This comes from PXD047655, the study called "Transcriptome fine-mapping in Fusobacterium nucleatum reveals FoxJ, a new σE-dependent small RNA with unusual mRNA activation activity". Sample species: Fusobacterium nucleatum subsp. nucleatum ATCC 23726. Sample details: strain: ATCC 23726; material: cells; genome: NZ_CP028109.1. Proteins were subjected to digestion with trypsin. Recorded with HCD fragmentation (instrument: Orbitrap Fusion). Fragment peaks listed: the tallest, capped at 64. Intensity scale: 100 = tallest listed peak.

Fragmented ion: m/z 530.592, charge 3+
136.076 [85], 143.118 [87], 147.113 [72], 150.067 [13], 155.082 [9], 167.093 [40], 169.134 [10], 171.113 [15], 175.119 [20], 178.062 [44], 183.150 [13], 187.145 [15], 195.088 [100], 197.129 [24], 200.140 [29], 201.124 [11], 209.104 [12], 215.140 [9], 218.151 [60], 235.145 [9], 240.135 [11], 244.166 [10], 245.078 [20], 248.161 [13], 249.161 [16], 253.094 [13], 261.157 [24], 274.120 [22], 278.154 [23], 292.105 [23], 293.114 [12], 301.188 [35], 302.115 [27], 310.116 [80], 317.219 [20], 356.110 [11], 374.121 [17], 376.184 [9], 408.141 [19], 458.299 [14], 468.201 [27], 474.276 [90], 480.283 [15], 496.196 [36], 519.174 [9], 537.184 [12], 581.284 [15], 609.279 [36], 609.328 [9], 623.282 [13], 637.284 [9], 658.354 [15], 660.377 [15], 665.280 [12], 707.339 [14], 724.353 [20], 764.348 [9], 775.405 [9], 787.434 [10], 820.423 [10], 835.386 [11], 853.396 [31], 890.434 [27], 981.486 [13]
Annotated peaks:
y1+ +K: 147.113
y2+ +A: 218.151
y3+ +V: 317.219
y4+ +Y: 480.283
y5+ +E: 609.328
y6+ +D: 724.353
y7+ +E: 853.396
y8+ +K: 981.486
b2+ +GH: 195.088
b3+ +D: 310.116
b4+ +W: 496.196
b5+ +L: 609.279
b10++: 637.284
y2-H2O+: 200.140
y2-NH3+: 201.124
y7-H2O+: 835.386
b3-H2O+: 292.105
a2+: 167.093
a4+: 468.201
a5+: 581.284
int. VA-CO: 143.118
int. VA: 171.113
int. ED: 245.078
int. HD: 253.094
int. DW-CO: 274.120
int. EY: 293.114
int. DW: 302.115
int. EDE-H2O: 356.110
int. EDE: 374.121
int. DEY: 408.141
int. EDEY: 537.184
imm Y: 136.076
Candidates, best first:
1) GHDWLKEDEYVAK: 99%
Mods: none
Molecular formula: C72H104N18O23
Explained intensity: 64%
Species: Fusobacterium nucleatum
Measured neutral mass: 1588.754 Da
Order taken from the database: G1-H2